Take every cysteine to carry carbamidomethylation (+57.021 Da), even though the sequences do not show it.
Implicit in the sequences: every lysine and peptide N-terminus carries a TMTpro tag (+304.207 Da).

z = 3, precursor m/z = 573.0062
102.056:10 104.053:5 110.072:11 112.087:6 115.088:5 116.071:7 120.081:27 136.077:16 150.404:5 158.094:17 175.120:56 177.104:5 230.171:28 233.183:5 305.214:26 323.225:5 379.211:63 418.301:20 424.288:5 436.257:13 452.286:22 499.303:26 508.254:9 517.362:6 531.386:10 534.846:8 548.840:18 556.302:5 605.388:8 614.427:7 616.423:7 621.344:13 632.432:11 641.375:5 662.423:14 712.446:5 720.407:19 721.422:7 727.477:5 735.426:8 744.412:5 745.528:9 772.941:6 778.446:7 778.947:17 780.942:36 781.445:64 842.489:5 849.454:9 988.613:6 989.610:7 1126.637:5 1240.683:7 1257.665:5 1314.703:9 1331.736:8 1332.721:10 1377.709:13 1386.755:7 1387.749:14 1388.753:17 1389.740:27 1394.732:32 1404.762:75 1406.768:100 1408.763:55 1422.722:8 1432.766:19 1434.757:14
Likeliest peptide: MKEVLEGFR (prob. 0.99)
PTMs: only the fixed ones
Molecular formula: C65[13C]14H131N15[15N]4O20S
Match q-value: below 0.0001
Taxon: Mus musculus
Observed mass: 1715.997 Da
Residues the ladder does not order: G7-F8
Labelled peaks:
ion	m/z
y3	379.211
y1	175.120
Imm-F	120.081
b3(2+)	499.303
intact tag	305.214
y6	720.407
b4(2+)	548.840
y1-NH3	158.094
b1	436.257
y5	621.344
Imm-E	102.056
y7	849.454
y4	508.254
b5(2+)	605.388
Imm-R-NH3	112.087
y8(2+)	641.375
Imm-M	104.053

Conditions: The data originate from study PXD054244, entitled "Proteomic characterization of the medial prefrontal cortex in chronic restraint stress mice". Taxon: Mus musculus. Sample details: material: medial prefrontal cortex. Digest: trypsin. Spectra from Orbitrap Fusion Lumos.